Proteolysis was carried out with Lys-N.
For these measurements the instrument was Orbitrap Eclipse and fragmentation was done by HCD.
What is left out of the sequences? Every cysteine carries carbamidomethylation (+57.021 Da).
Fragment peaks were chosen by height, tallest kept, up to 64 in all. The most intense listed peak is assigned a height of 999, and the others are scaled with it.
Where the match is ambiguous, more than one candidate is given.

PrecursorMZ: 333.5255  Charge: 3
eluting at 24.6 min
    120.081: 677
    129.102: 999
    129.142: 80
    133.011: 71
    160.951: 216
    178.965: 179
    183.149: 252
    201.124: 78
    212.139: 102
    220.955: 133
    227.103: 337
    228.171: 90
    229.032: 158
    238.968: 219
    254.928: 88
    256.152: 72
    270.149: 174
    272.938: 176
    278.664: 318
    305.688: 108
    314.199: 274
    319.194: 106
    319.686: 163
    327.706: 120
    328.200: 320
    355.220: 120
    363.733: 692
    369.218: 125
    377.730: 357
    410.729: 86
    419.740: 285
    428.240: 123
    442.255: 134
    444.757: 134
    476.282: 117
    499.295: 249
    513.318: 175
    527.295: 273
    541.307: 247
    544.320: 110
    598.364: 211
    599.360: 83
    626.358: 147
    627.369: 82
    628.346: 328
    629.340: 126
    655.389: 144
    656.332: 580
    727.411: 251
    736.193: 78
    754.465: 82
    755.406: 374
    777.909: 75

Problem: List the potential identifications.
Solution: KVDGRVVEP (99%)

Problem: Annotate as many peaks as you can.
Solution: y2-H2O = 227.103; b2 = 228.171; b5-NH3²⁺ = 270.149; b5²⁺ = 278.664; b6-H2O²⁺ = 319.194; b6-NH3²⁺ = 319.686; b6²⁺ = 328.200; b7-NH3²⁺ = 369.218; b7²⁺ = 377.730; b8²⁺ = 442.255; y5 = 599.360; b6 = 655.389; b7 = 754.465

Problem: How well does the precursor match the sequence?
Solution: Expected m/z 333.5258; deviation -1.0 ppm.

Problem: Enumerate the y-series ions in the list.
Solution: y5.

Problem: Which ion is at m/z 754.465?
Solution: m/z 754.465 = b7; the first 7 residues (KVDGRVV), charge 1+.

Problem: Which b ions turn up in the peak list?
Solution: b2, b5, b6, b7 and b8.